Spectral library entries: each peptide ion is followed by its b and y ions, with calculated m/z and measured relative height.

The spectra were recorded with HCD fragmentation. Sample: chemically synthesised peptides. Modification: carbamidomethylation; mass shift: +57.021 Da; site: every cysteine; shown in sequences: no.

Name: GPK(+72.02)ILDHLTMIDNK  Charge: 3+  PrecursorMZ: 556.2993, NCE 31
147.113 47 y1
155.081 40 b2
245.137 6 y4++
261.156 97 y2
348.700 1 b6++
355.198 100 b3
361.181 4 y6++
376.183 23 y3
417.229 41 b7++
417.723 14 y7++
468.282 19 b4
473.771 9 b8++
486.253 14 y8++
489.267 12 y4
524.295 11 b9++
543.766 6 y9++
589.816 4 b10++
600.308 14 y10++
620.307 15 y5
646.358 1 b11++
656.850 24 y11++
696.393 15 b6
721.355 47 y6
756.908 13 y12++
833.452 22 b7
834.439 22 y7
946.536 4 b8
971.498 6 y8
1047.583 9 b9
1086.525 1 y9
1178.624 1 b10
1199.609 3 y10
1406.735 1 b12

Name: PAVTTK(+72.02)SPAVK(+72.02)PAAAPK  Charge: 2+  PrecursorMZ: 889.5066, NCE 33
147.113 21 y1
169.097 100 b2
244.166 52 y2
268.166 59 b3
315.203 14 y3
369.213 27 b4
386.240 11 y4
470.261 6 b5
554.330 80 y6
670.377 7 b6
754.446 27 y7
757.409 16 b7
853.514 9 y8
1021.604 57 y10
1024.567 8 b10
1108.636 37 y11
1224.683 5 b11

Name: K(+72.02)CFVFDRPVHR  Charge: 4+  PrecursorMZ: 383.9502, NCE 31
156.593 1 y2++
175.119 25 y1
222.138 1 y5+++
254.653 1 y4++
260.481 1 y6+++
309.503 5 y7+++
312.178 4 y2
332.704 25 y5++
377.683 1 b5++
390.217 27 y6++
391.549 1 y9+++
411.246 1 y3
463.751 100 y7++
508.299 9 y4
513.286 14 y8++
586.820 3 y9++
664.400 1 y5
779.427 1 y6